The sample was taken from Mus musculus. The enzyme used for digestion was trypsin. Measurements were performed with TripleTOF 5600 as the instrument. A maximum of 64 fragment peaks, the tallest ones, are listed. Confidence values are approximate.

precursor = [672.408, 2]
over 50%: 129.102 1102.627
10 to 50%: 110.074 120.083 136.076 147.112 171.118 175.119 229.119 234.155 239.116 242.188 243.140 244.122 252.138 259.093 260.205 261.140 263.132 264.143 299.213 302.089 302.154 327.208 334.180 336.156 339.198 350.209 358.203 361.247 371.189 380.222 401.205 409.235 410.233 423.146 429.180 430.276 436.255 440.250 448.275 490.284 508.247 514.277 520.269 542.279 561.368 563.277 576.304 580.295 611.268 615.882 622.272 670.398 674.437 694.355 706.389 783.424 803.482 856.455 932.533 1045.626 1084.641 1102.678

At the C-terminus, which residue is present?
Lysine [K].

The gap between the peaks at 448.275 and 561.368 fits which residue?
Gap 113.093: leucine or isoleucine (L/I), residue mass 113.084.

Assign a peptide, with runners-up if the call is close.
LKGLEELISTLK, 99%

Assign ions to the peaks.
147.112 (y1) | 361.247 (y3) | 448.275 (y4) | 561.368 (y5) | 674.437 (y6) | 803.482 (y7) | 932.533 (y8) | 1045.626 (y9) | 1102.627 (y10) | 615.882 (y11 2+) | 242.188 (b2) | 299.213 (b3) | 1084.641 (b10) | 129.102 (y1-H2O) | 430.276 (y4-H2O)